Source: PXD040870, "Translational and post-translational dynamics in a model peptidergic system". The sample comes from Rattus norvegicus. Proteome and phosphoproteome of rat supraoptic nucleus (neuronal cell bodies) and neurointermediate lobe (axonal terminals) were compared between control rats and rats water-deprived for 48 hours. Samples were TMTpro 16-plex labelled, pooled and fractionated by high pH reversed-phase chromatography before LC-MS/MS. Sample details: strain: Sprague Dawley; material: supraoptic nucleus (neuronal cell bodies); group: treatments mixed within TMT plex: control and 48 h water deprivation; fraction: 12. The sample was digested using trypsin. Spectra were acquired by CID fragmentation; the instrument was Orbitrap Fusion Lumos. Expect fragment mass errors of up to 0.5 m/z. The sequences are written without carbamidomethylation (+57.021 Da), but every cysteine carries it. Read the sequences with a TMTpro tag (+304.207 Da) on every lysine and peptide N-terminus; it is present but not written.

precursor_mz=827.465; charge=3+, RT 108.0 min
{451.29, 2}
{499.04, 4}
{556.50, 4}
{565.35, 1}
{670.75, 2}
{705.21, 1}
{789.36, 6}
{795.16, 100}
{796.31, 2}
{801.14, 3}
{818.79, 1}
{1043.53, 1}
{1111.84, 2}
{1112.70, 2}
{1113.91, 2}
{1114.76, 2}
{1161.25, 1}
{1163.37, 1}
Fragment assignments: 451.29 [y1]; 499.04 [y3++]; 1111.84 [y4]; 556.50 [y4++]; 1043.53 [b6-H3PO4]; 795.16 [p-H3PO4+++]; 1112.70 [y4 13C]
Peptide: NQWQLS[Phospho]LDDLKK
ID confidence: 65%
Runners-up: none in contention